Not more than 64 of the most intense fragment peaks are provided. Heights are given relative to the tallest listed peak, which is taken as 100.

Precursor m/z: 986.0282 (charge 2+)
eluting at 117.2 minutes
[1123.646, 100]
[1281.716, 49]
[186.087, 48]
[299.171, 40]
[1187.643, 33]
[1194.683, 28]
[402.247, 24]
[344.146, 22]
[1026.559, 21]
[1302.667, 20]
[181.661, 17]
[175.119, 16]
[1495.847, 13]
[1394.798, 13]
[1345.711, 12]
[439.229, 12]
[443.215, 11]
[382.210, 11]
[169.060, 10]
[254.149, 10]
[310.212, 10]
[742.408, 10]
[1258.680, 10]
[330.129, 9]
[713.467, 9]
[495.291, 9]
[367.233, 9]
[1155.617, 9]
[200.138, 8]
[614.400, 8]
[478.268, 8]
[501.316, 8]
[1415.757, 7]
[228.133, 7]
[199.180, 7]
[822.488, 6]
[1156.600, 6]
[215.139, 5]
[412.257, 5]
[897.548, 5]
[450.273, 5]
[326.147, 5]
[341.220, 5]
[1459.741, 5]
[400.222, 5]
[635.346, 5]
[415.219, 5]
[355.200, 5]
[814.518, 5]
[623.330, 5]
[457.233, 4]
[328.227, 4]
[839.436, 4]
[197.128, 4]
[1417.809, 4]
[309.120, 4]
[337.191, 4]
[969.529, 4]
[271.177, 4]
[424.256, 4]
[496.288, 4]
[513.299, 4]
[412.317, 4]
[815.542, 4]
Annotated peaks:
- y1 +R, 175.119
- y6, 742.408
- y8 +LN, 969.529
- y9 +G, 1026.559
- y10 +E, 1155.617
- y11 +F, 1302.667
- y12 +I, 1415.757
- b3 +LDD, 344.146
- b4 +V, 443.215
- y7-NH3, 839.436
- a4, 415.219
Best hit: LDDVLIFEGLNPEELVR - 99%
Molecular formula: C89H143N21O29
Intensity explained: 17%
Cleavages seen: 9 of 16
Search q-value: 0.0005
Protein match: Chaperone protein ClpB (clpB, P9WPD1)
Organism: Mycobacterium tuberculosis
Order not fixed by the main ion series: L1-D3, L10-N11, P12-V16

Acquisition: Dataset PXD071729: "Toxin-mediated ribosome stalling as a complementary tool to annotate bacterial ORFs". The biological source of the sample is Mycobacterium tuberculosis H37Rv. For digestion, trypsin was used. MS instrument: Orbitrap Eclipse.